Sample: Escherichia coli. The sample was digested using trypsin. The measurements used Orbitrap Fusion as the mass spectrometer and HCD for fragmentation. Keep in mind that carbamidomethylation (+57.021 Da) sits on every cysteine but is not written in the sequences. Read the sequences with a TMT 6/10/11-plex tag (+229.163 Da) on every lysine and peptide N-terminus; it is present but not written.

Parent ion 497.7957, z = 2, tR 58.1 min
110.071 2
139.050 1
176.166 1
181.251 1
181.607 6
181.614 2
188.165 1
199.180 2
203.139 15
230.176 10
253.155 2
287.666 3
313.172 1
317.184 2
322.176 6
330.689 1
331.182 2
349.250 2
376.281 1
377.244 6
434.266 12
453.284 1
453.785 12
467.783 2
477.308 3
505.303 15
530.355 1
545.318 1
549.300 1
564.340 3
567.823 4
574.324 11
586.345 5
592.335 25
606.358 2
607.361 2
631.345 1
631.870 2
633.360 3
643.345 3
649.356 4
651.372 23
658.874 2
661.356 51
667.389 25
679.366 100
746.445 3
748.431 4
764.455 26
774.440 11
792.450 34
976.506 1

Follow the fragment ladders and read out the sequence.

Precursor (2+) at m/z 497.7957: neutral mass 993.577 Da.

b series, N-terminal end first, starting from the mass of a proton (1.007):
b1 377.244: +376.237 = F with the terminal +229.16
b2 434.266: +57.022 = G
b3 505.303: +71.037 = A
b4 592.335: +87.032 = S
b5 679.366: +87.031 = S
b6 792.450: +113.084 = L/I
Difference between MH+ less water and the last b ion: 184.12 = possibly A + L/I (order not shown)

These steps get as far as FGASSL[gap 184.12], leaving the gaps open. Read L as L or I.

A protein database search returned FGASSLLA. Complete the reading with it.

LA accounts for the 184.12 gap (calc. 184.121).
Whole peptide: calculated 993.570 Da, measured 993.577.

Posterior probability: 0.99
Assigned peaks:
  203.139 y2
  349.250 a1
  377.244 b1
  434.266 b2
  477.308 a3
  505.303 b3
  564.340 a4
  574.324 b4-H2O
  592.335 b4
  651.372 a5
  661.356 b5-H2O
  679.366 b5
  764.455 a6
  774.440 b6-H2O
  792.450 b6